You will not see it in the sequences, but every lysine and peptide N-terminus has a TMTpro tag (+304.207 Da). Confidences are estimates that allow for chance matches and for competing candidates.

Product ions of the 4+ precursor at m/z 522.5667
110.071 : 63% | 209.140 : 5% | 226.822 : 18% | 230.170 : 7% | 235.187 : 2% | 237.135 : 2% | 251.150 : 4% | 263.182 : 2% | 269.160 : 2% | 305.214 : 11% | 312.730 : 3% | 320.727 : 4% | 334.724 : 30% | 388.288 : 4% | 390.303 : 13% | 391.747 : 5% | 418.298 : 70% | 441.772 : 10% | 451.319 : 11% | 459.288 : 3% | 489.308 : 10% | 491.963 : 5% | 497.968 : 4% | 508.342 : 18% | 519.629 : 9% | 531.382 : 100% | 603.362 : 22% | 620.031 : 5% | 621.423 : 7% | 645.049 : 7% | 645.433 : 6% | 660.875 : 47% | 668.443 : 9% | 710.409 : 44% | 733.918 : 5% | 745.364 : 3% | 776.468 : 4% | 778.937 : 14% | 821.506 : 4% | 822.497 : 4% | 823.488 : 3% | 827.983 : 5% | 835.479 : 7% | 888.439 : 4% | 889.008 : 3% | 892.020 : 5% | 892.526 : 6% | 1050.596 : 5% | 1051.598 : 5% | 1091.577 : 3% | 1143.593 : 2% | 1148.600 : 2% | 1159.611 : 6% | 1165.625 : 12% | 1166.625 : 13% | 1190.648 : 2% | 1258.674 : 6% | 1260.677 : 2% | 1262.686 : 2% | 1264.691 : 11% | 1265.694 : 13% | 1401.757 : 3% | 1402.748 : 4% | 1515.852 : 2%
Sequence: IIHVDIDRAELGK
Est. probability: 0.99
Mods: only the fixed ones
Theoretical neutral mass: 2086.2396 Da
Intensity explained: 72%
Bonds covered: 10 of 12
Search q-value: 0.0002
Order taken from the database: I6-D7, A9-E10
Fragment matches:
451.319: y1
508.342: y2
621.423: y3
821.506: y5
489.308: y6^2
603.362: y8^2
660.875: y9^2
710.409: y10^2
778.937: y11^2
519.629: y11^3
835.479: y12^2
418.298: b1
531.382: b2
668.443: b3
334.724: b3^2
441.772: b5^2
733.918: b10^2
390.303: a1
209.140: internal HV-28
237.135: internal HV
251.150: internal IH
110.071: H immonium
305.214: intact tag

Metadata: Proteolysis was carried out with trypsin. Note that the instrument was Orbitrap Fusion Lumos.